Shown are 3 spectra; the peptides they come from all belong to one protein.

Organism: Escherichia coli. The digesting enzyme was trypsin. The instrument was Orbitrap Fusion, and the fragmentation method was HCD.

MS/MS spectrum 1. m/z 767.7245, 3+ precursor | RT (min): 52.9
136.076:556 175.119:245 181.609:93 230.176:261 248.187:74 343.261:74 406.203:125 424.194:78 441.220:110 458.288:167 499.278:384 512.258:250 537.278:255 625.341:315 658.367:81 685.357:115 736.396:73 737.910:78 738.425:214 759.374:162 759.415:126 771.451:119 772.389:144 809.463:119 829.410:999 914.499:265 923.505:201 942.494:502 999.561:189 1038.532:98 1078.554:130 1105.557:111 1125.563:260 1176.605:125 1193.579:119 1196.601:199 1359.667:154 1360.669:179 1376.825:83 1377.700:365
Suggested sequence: [+229.1629]-GPDWSGIYASDNAILAHER - 99%
What each peak is: 829.410 b6, 136.076 imm Y, 942.494 b7, 625.341 y5, 914.499 a7, 1125.563 y10, 512.258 y4, 175.119 y1, 738.425 y6, 923.505 y8, 1196.601 y11, 1360.669 y12 M+1, 1359.667 y12, 772.389 b5, 809.463 y7, 685.357 b4, 1105.557 b8, 441.220 y3, 1038.532 y9, 424.194 y3-17

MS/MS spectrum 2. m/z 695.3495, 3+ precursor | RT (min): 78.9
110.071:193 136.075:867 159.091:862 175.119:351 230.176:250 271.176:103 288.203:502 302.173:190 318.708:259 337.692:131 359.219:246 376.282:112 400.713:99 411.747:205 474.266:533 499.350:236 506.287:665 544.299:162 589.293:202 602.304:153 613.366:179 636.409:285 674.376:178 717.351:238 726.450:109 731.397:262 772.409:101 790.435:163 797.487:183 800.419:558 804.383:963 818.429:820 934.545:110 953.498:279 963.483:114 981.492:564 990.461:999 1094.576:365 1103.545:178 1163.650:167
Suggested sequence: [+229.1629]-EFPAGSYLWSQDGEIR - 99%
What each peak is: 990.461 y8, 804.383 y7, 136.075 imm Y, 159.091 imm W, 818.429 b6, 506.287 b2, 981.492 b7, 800.419 b6-18, 474.266 y4, 288.203 y2, 1094.576 b8, 175.119 y1, 953.498 a7, 731.397 b5, 717.351 y6, 589.293 y5, 674.376 b4, 1103.545 y9, 963.483 b7-18, 271.176 y2-17

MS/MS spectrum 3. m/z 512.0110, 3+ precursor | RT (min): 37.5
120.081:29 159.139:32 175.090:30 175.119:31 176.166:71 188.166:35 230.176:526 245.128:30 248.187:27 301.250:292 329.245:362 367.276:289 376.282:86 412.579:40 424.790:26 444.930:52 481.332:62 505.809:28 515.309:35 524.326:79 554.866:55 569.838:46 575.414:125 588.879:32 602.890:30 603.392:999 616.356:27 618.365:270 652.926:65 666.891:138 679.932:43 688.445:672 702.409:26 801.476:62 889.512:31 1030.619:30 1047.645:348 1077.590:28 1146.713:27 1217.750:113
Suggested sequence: [+229.1629]-VPFLDK[+229.1629]K[+229.1629] - 99%
What each peak is: 603.392 y6^2+, 329.245 b1, 301.250 a1, 367.276 y2^2+, 376.282 y1, 481.332 y4^2+, 801.476 b5, 554.866 y5^2+, 120.081 imm F, 424.790 y3^2+

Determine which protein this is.
Asparagine synthetase B [glutamine-hydrolyzing] (asnB, P22106).

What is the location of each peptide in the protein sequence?
GPDWSGIYASDNAILAHER (32-50), EFPAGSYLWSQDGEIR (174-189), VPFLDKK (402-408).

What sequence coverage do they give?
They cover 8% of the protein, 42 of its 554 residues.